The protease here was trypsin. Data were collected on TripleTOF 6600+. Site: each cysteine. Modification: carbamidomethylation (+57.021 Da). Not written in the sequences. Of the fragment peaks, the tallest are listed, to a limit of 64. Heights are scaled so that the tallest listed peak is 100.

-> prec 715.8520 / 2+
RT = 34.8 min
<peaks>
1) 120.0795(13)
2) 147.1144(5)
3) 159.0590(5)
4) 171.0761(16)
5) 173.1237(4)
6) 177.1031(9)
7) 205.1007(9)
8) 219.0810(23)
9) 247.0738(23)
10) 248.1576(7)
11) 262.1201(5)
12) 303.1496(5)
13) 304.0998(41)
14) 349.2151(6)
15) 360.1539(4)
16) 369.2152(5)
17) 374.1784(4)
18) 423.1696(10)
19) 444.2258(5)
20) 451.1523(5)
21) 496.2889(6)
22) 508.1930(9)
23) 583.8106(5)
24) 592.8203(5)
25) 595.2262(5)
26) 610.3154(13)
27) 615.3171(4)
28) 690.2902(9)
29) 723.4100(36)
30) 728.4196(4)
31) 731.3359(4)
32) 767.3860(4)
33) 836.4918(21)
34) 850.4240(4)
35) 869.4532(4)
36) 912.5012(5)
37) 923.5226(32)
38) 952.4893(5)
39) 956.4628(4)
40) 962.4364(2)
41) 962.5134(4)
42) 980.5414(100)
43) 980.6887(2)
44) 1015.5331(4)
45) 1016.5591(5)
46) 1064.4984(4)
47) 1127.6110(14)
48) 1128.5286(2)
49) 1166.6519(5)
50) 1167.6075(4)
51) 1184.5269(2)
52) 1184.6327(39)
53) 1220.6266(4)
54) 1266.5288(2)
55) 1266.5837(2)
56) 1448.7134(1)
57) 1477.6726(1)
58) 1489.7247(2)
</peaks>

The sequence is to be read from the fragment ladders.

From precursor m/z 715.8520 and charge 2+, the neutral mass comes to 1429.689 Da.

y series, reading in from the C-terminus, initial value water plus a proton (19.018):
y1 147.1144: +128.0966 = K
y2 248.1576: +101.0432 = T
y3 349.2151: +101.0575 = T
y5 610.3154: +261.1003 = a gap that could be F + N
y6 723.4100: +113.0946 = L/I
y7 836.4918: +113.0818 = L/I
y8 923.5226: +87.0308 = S
y9 980.5414: +57.0188 = G
y10 1127.6110: +147.0696 = F
y11 1184.6327: +57.0217 = G
Delta mass, final y ion to intact peptide (MH+): 246.06 = a gap that could be D + M

The b-ion series, read from the N-terminus, with a start of 1.007 (one proton):
b2 247.0738: +246.0665 = a gap that could be D + M
b3 304.0998: +57.0260 = G
b5 508.1930: +204.0932 = a gap that could be F + G
b6 595.2262: +87.0332 = S

Reading, N- to C-terminus: [246.0665]GFGSLL[261.1003]TTK (unresolved stretches are given as masses). Any L could be I.

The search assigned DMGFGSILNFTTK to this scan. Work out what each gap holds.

246.0665 Da is DM, whose residues add up to 246.067.
261.1003 Da is NF, whose residues add up to 261.111.
The peptide's calculated mass is 1429.691 Da.

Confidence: 99%
Explained peaks: 120.08 immonium F | 147.11 y1 | 219.08 a2 | 247.07 b2 | 248.16 y2 | 262.12 internal-NF | 304.10 b3 | 349.22 y3 | 508.19 b5 | 583.81 y11-H2O++ | 592.82 y11++ | 595.23 b6 | 610.32 y5 | 690.29 b7-H2O | 723.41 y6 | 836.49 y7 | 923.52 y8 | 962.51 y9-H2O | 980.54 y9 | 1064.50 b10-H2O | 1127.61 y10 | 1167.61 y11-NH3 | 1184.63 y11 | 1266.58 b12-H2O